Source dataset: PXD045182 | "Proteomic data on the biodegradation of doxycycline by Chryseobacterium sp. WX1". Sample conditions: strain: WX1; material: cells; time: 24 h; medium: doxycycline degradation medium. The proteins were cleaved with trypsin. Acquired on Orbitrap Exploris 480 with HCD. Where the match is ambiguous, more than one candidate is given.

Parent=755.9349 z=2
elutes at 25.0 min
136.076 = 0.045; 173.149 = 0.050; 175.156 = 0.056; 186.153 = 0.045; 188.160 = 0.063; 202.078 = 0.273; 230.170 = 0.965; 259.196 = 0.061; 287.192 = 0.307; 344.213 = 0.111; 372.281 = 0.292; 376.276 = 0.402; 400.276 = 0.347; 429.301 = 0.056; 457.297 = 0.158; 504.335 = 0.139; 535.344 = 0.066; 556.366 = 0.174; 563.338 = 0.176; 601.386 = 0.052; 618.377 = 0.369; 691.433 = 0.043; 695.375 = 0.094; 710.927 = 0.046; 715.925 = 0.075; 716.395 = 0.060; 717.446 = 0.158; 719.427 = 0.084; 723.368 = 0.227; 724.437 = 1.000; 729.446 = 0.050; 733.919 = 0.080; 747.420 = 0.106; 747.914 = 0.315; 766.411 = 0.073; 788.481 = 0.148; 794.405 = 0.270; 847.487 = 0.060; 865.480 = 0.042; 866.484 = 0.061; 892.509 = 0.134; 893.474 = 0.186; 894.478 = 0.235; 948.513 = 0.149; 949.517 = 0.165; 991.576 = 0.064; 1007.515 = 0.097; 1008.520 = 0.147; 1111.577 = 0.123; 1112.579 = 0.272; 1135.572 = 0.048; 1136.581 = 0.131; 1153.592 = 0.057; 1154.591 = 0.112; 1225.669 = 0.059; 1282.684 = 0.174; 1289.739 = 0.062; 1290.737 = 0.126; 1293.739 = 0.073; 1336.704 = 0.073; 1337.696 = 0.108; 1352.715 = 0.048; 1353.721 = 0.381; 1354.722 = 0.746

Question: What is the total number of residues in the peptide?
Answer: 9 residues long.

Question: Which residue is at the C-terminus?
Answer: Lysine [K].

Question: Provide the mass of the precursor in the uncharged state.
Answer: 1509.855 Da, from (m/z − 1.00728) × 2.

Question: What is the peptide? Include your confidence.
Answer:
#1 (+229.16)-GIYC(+57.02)AVNQK(+229.16) (prob. 0.90)

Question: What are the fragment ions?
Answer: 230.17 intact tag; 376.28 y1; 618.38 y3; 400.28 b2; 287.19 b1; 372.28 a2; 794.41 b5; 723.37 b4; 893.47 b6; 563.34 b3; 949.52 y6 M+1; 717.45 y4; 948.51 y6; 788.48 y5; 504.34 y2; 1111.58 y7; 747.42 prec-NH3²⁺; 1007.52 b7; 695.38 a4; 766.41 a5; 535.34 a3; 259.20 a1; 1135.57 b8; 136.08 imm(Y); 865.48 a6

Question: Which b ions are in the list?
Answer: b1, b2, b3, b4, b5, b6, b7 and b8.

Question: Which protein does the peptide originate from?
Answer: Polyphosphate kinase (ppk1, A0AAD1DWA5, Chryseobacterium indologenes), residues 569 to 577 (other genes whose proteins hold it: 3).

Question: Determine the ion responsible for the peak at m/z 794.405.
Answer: m/z: 794.405 | Ion: b5 | Description: the first 5 residues (GIYCA), charge 1+